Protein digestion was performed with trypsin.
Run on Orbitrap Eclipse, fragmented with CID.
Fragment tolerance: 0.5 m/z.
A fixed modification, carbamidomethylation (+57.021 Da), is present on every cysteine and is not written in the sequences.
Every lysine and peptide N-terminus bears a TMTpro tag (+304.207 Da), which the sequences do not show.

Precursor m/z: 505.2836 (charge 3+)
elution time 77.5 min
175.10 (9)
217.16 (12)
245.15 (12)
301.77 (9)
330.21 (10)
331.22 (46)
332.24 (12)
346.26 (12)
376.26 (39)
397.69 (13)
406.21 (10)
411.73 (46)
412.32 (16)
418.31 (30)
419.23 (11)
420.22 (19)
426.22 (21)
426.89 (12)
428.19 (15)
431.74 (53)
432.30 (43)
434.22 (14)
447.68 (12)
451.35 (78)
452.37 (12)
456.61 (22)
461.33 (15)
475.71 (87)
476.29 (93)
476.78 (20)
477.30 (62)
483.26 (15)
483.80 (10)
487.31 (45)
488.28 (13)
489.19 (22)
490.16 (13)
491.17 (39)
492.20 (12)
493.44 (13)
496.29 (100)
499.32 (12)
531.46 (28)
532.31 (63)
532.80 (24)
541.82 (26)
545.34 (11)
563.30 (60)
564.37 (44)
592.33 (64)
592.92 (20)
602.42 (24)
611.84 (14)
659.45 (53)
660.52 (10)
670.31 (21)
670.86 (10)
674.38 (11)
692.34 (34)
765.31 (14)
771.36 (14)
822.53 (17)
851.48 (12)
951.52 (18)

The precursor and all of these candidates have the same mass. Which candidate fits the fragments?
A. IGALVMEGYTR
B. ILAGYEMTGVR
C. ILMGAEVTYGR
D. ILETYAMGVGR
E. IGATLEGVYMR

Answer: B
Matched ions (b and y): 6 for A, 15 for B, 6 for C, 7 for D and 4 for E.

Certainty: secure
Fragment annotation:
175.10 y1
331.22 y3
411.73 b5²⁺
418.31 b1
419.23 b1 13C
428.19 y7²⁺
432.30 y4
476.29 b6²⁺
499.32 precursor-H2O³⁺
531.46 b2
532.80 b7-H2O²⁺
541.82 b7²⁺
545.34 y5-H2O
563.30 y5
592.33 b8²⁺
602.42 b3
611.84 b9-H2O²⁺
659.45 b4
660.52 b4 13C
670.31 b10²⁺
674.38 y6-H2O
692.34 y6
822.53 b5
951.52 b6